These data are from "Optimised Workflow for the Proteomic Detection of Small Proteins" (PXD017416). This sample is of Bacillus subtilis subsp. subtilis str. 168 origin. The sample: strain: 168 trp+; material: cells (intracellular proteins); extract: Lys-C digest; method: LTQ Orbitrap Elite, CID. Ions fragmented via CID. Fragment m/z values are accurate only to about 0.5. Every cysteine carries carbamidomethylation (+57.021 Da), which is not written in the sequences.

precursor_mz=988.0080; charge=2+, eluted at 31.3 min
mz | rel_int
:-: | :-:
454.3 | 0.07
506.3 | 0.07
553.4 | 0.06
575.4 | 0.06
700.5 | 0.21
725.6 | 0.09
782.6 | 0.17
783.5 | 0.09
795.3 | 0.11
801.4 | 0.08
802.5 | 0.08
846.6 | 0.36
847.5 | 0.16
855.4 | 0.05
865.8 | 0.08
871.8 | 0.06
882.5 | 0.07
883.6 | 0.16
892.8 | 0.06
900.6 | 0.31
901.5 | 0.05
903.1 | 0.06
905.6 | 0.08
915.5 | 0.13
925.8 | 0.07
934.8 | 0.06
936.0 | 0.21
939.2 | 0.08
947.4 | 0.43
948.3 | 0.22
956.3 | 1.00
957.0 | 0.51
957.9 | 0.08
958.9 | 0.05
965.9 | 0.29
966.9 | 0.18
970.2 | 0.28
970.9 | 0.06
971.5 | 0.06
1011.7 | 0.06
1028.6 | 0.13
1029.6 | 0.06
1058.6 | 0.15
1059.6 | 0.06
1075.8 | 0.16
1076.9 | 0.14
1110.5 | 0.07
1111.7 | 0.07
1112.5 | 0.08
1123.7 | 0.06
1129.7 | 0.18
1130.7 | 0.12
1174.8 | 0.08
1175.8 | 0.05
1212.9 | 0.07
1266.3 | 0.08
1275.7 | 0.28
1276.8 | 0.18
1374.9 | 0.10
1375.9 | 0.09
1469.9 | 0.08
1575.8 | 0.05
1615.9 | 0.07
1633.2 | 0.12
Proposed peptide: KVDEEVTVQTPGGEM[+15.9949]LVK
Conf.: 0.99
Formula: C84H143N21O31S | Calculated mass: 1973.9980 Da | Error: +1.8 ppm | Protein: Transcription elongation factor GreA (greA, P80240) | Residues: 135-152 | Observed mass: 1974.001 Da | Residues whose order the peaks leave open: K1-E5, P11-E14, M15-K18
Fragment ions: 454.3 = b4-H2O+ | 506.3 = y4+ | 700.5 = b6+ | 801.4 = b7+ | 846.6 = y8+ | 847.5 = y8+ 13C | 882.5 = b8-H2O+ | 883.6 = b8-NH3+ | 900.6 = b8+ | 901.5 = b8+ 13C | 947.4 = y9+ | 948.3 = y9+ 13C | 1011.7 = b9-NH3+ | 1028.6 = b9+ | 1029.6 = b9+ 13C | 1058.6 = y10-NH3+ | 1059.6 = y10-NH3+ 13C | 1075.8 = y10+ | 1111.7 = b10-H2O+ | 1129.7 = b10+ | 1130.7 = b10+ 13C | 1174.8 = y11+ | 1175.8 = y11+ 13C | 1275.7 = y12+ | 1276.8 = y12+ 13C | 1374.9 = y13+ | 1375.9 = y13+ 13C | 1469.9 = b14+ | 1615.9 = y15-NH3+